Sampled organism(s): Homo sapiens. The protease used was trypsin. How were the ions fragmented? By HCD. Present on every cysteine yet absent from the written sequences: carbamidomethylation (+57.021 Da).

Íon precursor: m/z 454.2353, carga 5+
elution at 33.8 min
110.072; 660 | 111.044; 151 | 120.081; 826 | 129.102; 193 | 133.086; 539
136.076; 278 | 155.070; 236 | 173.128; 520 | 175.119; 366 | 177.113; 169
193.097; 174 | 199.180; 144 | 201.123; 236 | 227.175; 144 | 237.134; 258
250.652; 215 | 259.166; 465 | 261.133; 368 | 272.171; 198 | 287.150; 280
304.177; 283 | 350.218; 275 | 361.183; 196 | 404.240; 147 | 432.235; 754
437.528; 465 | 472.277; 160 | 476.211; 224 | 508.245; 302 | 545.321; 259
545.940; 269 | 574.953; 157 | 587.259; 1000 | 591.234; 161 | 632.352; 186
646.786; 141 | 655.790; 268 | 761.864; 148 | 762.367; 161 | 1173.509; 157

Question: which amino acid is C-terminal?
R = arginine.

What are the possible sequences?
FRQLSILVHPDKNQDDADR
Probability: 99%

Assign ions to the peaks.
110.072	H immonium
120.081	F immonium
173.128	int(LS-CO)
175.119	y1+
199.180	int(IL-CO)
201.123	int(LS)
227.175	int(IL)
237.134	int(VH)
287.150	b2-NH3+
304.177	b2+
350.218	int(LVH)
361.183	y3+
404.240	a3+
432.235	b3+
437.528	y11+++
476.211	y4+
508.245	y13+++
545.321	b4+
545.940	y14+++
574.953	y15+++
587.259	y10++
591.234	y5+
632.352	b5+
646.786	y11-H2O++
655.790	y11++
761.864	y13++
762.367	y13++ M+1
1173.509	y10+

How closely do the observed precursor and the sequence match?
-2.3 ppm, based on a calculated m/z of 454.2364.

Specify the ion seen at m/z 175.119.
The signal at m/z 175.119 is annotated y1+: the last residue (R), charge 1+.

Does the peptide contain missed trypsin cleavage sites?
After R2 and K12; 2 in total.

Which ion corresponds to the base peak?
Ion: y10++. m/z: 587.259. Corresponds to the last 10 residues (PDKNQDDADR), charge 2+.